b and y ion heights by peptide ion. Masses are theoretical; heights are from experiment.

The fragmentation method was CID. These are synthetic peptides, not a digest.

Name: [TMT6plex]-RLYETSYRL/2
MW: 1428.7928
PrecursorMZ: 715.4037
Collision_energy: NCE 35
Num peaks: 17
386.2713 8 b1
396.2343 2 b4²⁺
451.2664 2 y3
490.2741 3 b6²⁺
499.3554 2 b2
538.2984 2 y4
571.8058 6 b7²⁺
639.3461 33 y5
649.8564 100 b8²⁺
662.4187 5 b3
768.3887 2 y6
791.4613 30 b4
892.5090 1 b5
931.4520 8 y7
979.5410 2 b6
1044.5360 19 y8
1142.6044 6 b7

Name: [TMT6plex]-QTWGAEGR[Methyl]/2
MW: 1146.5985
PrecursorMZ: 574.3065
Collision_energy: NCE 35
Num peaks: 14
189.1346 15 y1
246.1561 46 y2
358.2288 26 b1
375.1987 3 y3
446.2358 3 y4
459.2765 15 b2
503.2572 16 y5
645.3558 10 b3
689.3365 21 y6
702.3773 16 b4
773.4144 30 b5
790.3842 49 y7
902.4570 100 b6
959.4784 29 b7

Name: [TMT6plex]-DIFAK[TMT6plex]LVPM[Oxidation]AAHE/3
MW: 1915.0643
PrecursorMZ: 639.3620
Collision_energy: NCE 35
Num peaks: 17
285.1194 9 y2
345.1971 2 b1
356.1565 2 y3
427.1936 2 y4
517.3259 9 b5²⁺
574.2290 21 y5
605.3496 4 b3
620.8497 8 y9²⁺
623.4022 100 b7²⁺
671.2817 11 y6
671.9286 6 b8²⁺
745.4463 8 b9²⁺
770.3502 4 y7
780.9648 17 b10²⁺
786.4445 4 y12²⁺
816.4834 53 b11²⁺
1245.7971 6 b7

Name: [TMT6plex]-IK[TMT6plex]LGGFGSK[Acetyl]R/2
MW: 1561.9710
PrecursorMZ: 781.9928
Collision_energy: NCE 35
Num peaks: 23
343.2543 23 b1
345.2245 7 y2
432.2565 4 y3
464.3232 3 b5²⁺
489.2780 13 y4
537.8574 10 b6²⁺
566.3682 13 b7²⁺
609.8842 22 b8²⁺
610.8693 46 y9²⁺
636.3464 10 y5
693.3679 22 y6
694.9370 61 b9²⁺
700.5121 75 b2
750.3893 100 y7
813.5963 35 b3
863.4734 66 y8
870.6177 20 b4
927.6392 18 b5
1074.7075 17 b6
1131.7290 13 b7
1218.7611 19 b8
1220.7313 67 y9
1388.8666 51 b9

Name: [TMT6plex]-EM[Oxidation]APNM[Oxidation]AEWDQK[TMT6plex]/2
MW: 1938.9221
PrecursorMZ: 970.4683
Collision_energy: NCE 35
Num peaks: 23
359.2128 14 b1
376.2757 12 y1
504.3343 100 y2
506.2482 12 b2
577.2853 19 b3
619.3613 13 y3
674.3381 1 b4
682.3293 4 y9²⁺
788.3810 5 b5
805.4406 39 y4
934.4832 8 y5
935.4164 8 b6
1005.5203 13 y6
1006.4535 8 b7
1135.4961 19 b8
1152.5557 2 y7
1266.5986 4 y8
1321.5754 6 b9
1363.6514 31 y9
1434.6885 9 y10
1436.6024 54 b10
1564.6609 6 b11
1581.7239 5 y11

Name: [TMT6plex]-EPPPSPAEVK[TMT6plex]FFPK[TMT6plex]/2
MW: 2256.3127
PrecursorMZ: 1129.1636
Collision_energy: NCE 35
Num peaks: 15
359.2128 2 b1
473.3285 4 y2
760.9657 1 y9²⁺
853.0081 9 y11²⁺
893.0030 2 b12²⁺
901.5345 8 y12²⁺
941.5294 3 b13²⁺
950.0609 100 y13²⁺
1034.5356 1 b8
1223.7916 2 y6
1520.9241 3 y9
1705.0089 2 y11
1784.9988 3 b12
1802.0616 2 y12
1899.1144 8 y13

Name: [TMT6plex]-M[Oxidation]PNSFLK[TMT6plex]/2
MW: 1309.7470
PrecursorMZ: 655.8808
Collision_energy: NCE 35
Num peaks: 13
376.2757 19 y1
377.2056 30 b1
467.7816 4 y6²⁺
474.2584 2 b2
489.3598 9 y2
588.3013 8 b3
636.4282 7 y3
675.3333 2 b4
723.4603 8 y4
822.4017 5 b5
837.5032 3 y5
934.5559 100 y6
935.4858 50 b6

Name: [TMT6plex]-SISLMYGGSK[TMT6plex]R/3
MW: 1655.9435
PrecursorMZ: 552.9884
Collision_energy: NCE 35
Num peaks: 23
175.1190 4 y1
266.6920 3 y2²⁺
317.2022 6 b1
338.7188 3 y4²⁺
367.2296 4 y5²⁺
430.2863 9 b2
448.7612 8 y6²⁺
514.2814 8 y7²⁺
517.3184 11 b3
532.3768 100 y2
570.8235 5 y8²⁺
614.3395 21 y9²⁺
619.4089 2 y3
630.4024 27 b4
670.8815 12 y10²⁺
676.4304 2 y4
733.4518 10 y5
741.9232 28 b10²⁺
761.4429 29 b5
896.5151 6 y6
924.5062 4 b6
981.5276 2 b7
1027.5557 3 y7

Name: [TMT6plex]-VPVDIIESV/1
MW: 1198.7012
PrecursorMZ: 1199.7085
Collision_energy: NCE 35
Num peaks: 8
426.2914 1 b2
525.3598 8 b3
640.3867 100 b4
753.4708 53 b5
866.5549 61 b6
871.4771 36 y8
995.5975 93 b7
1082.6295 56 b8

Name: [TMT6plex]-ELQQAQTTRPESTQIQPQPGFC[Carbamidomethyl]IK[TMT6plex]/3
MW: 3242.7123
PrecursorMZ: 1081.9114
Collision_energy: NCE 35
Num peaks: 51
359.2128 5 b1
376.2757 8 y1
472.2969 3 b2
475.7702 11 y6²⁺
489.3598 7 y2
539.7995 2 y7²⁺
588.3259 9 y8²⁺
600.3555 9 b3
643.3568 6 b9²⁺
649.3904 12 y3
652.3552 2 y9²⁺
728.4140 7 b4
756.4044 15 b11²⁺
796.4589 2 y4
799.4511 6 b5
799.9204 6 b12²⁺
850.4443 2 b13²⁺
853.4803 6 y5
866.9663 2 y13²⁺
914.4736 36 b14²⁺
927.5097 6 b6
950.5331 73 y6
971.0156 35 b15²⁺
980.0140 1 y15²⁺
1028.5574 9 b7
1035.0449 100 b16²⁺
1058.0646 1 y16²⁺
1108.5884 3 y17²⁺
1129.6051 5 b8
1147.6006 53 b18²⁺
1159.1122 8 y18²⁺
1175.6444 58 y8
1196.1270 3 b19²⁺
1223.1415 7 y19²⁺
1258.6600 9 y20²⁺
1285.7062 10 b9
1298.1719 5 b21²⁺
1303.7030 5 y9
1322.6893 9 y21²⁺
1378.1871 8 b22²⁺
1386.7186 9 y22²⁺
1416.7871 3 y10
1434.7292 8 b23²⁺
1443.2607 19 y23²⁺
1511.8015 3 b11
1544.8457 31 y11
1645.8933 1 y12
1732.9254 4 y13
1827.9398 2 b14
1941.0239 4 b15
1959.0208 2 y15

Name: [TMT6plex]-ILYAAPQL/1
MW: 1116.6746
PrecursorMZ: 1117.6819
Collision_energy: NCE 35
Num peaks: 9
343.2543 10 b1
357.2133 3 y3
428.2504 2 y4
456.3383 23 b2
619.4017 32 b3
662.3508 3 y6
690.4388 59 b4
761.4759 100 b5
986.5872 4 b7

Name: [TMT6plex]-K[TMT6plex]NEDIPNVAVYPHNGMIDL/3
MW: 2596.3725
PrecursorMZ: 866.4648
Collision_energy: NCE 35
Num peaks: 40
351.2392 3 b2²⁺
360.2129 1 y3
415.7604 13 b3²⁺
473.2739 81 b4²⁺
530.2501 30 y9²⁺
578.3423 7 b6²⁺
587.4281 6 b1
635.3638 67 b7²⁺
662.3178 7 y6
664.8370 3 y12²⁺
684.8980 71 b8²⁺
701.4710 6 b2
720.4166 94 b9²⁺
770.3848 100 y14²⁺
799.3767 22 y7
826.9269 3 y15²⁺
830.5136 9 b3
851.4824 20 b11²⁺
884.4404 1 y16²⁺
896.4294 57 y8
945.5406 28 b4
968.5383 19 b13²⁺
1005.9831 1 y18²⁺
1025.5597 4 b14²⁺
1054.0704 3 b15²⁺
1058.6246 51 b5
1059.4928 52 y9
1119.5907 7 b16²⁺
1155.6774 3 b6
1158.5612 14 y10
1176.1327 6 b17²⁺
1229.5983 17 y11
1233.6462 3 b18²⁺
1269.7203 1 b7
1328.6667 4 y12
1442.7097 3 y13
1538.8943 3 b10
1539.7625 13 y14
1652.8464 7 y15
1701.9576 1 b11

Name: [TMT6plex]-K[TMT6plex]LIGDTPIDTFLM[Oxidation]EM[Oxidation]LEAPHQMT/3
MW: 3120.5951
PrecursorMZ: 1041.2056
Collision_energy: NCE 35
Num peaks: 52
379.1646 4 y3
407.3018 3 b3²⁺
463.7237 1 y8²⁺
493.3260 40 b5²⁺
516.2235 11 y4
543.8498 7 b6²⁺
587.4281 5 b1
592.3762 3 b7²⁺
601.7626 1 y10²⁺
613.2762 29 y5
648.9182 8 b8²⁺
675.2803 1 y11²⁺
684.3134 33 y6
700.5121 4 b2
706.4317 51 b9²⁺
756.9555 19 b10²⁺
805.3566 4 y13²⁺
813.5963 12 b3
830.4897 29 b11²⁺
855.8804 5 y14²⁺
870.6177 16 b4
887.0317 25 b12²⁺
913.3939 7 y15²⁺
926.4400 14 y8
960.5494 22 b13²⁺
969.9359 10 y16²⁺
985.6447 29 b5
1018.4623 8 y17²⁺
1025.0708 15 b14²⁺
1068.9862 19 y18²⁺
1073.4755 10 y9
1086.6923 12 b6
1098.5885 25 b15²⁺
1126.4996 21 y19²⁺
1155.1305 23 b16²⁺
1183.7451 36 b7
1202.5181 12 y10
1211.5524 7 y21²⁺
1219.6517 100 b17²⁺
1255.1703 40 b18²⁺
1268.0944 3 y22²⁺
1296.8291 14 b8
1303.6968 4 b19²⁺
1349.5535 15 y11
1372.2262 4 b20²⁺
1411.8561 11 b9
1462.6375 7 y12
1512.9038 1 b10
1609.7059 1 y13
1659.9722 4 b11
1710.7535 5 y14
1773.0563 3 b12